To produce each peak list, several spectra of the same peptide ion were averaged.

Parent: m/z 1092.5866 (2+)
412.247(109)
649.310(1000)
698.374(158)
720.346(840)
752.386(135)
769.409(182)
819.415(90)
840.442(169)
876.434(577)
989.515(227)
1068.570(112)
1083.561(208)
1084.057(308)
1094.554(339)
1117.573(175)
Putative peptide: LANLGTQAANLQIGVAPFEEK
Certainty: almost certain
Runners-up: none
Modified residues: none | Explained intensity: 90% | Backbone bonds with an ion: 10 of 20 | Stretches of unproven order: L1-L4, G5-Q7, N10-L11, P17-K21
Peak labels:
412.247  b4
649.310  y5
698.374  b7
720.346  y6
752.386  b8-NH3
769.409  b8
819.415  y7
840.442  b9
876.434  y8
989.515  y9
1083.561  precursor-H2O^2
1084.057  precursor-NH3^2
1117.573  y10

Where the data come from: The sample originates from Zea mays. The data were collected using CID fragmentation.